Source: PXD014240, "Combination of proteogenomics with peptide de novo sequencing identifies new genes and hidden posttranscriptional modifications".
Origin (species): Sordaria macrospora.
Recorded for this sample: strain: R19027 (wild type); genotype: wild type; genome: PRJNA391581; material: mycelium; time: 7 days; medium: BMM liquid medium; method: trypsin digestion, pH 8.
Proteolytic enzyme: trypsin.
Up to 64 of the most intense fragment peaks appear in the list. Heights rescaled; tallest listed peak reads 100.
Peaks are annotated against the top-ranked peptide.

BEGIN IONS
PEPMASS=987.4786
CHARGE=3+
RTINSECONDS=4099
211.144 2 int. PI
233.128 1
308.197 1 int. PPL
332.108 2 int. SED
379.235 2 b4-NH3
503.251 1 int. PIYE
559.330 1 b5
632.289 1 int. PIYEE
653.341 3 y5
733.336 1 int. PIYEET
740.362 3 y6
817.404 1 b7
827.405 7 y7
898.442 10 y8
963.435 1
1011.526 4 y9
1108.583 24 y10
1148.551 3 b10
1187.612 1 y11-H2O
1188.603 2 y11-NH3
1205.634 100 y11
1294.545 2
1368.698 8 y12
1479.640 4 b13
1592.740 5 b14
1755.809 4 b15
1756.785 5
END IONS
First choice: GKPIYEETTESEDIYPPLASSPYFAR, good
Mods: none
Chemical formula: C135H198N30O45
Calculated mass: 2959.4127 Da
Mass error: +0.4 ppm
Explained intensity: 95%
Backbone bonds with an ion: 12 of 25
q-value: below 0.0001
Protein match: J domain-containing protein (SMACR_02255, A0A8S8ZEA3)
Residues whose order the peaks leave open: G1-Y5, T8-E10, S11-D13, P22-R26